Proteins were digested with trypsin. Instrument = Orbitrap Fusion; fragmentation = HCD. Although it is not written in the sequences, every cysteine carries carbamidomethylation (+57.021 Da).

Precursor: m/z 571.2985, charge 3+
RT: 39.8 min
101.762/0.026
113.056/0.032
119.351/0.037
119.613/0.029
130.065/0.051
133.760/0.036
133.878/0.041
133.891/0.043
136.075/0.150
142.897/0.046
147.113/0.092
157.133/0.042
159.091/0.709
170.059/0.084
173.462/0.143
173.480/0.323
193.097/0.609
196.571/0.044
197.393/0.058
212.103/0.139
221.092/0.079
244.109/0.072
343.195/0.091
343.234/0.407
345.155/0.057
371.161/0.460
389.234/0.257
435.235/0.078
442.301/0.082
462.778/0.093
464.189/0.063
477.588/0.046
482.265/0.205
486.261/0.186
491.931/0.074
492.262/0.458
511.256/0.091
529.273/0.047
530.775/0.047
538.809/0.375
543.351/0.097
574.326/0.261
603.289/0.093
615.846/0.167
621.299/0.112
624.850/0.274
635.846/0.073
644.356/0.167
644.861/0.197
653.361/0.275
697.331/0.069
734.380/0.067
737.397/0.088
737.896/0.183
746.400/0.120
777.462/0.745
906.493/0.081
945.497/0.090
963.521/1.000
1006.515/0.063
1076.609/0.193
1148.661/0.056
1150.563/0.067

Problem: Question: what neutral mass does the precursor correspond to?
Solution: 1710.874 Da, found by subtracting 1.00728 from the m/z and multiplying the difference by 3.

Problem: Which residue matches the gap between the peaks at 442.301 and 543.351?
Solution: gap=101.050; residue=threonine (T); residue mass=101.048

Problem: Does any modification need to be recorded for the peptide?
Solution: No, none.

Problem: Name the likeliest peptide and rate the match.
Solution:
1) GYWGTALGEPHTVPVK (firm)

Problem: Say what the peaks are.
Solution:
136.08 imm. Y
147.11 y1
159.09 imm. W
193.10 a2
221.09 b2
244.11 int WG
343.20 int GTAL
343.23 y3
345.16 int WGT
389.23 y7^2
435.24 int PHTV
442.30 y4
464.19 b4
482.27 y9^2
538.81 y10^2
543.35 y5
574.33 y11^2
615.85 y12-H2O^2
624.85 y12^2
644.36 y13-H2O^2
644.86 y13-H2O^2 13C
653.36 y13^2
737.40 y14-H2O^2
746.40 y14^2
777.46 y7
963.52 y9
1076.61 y10

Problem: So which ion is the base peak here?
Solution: m/z 963.521 is labelled y9, which refers to the last 9 residues (GEPHTVPVK), charge 1+.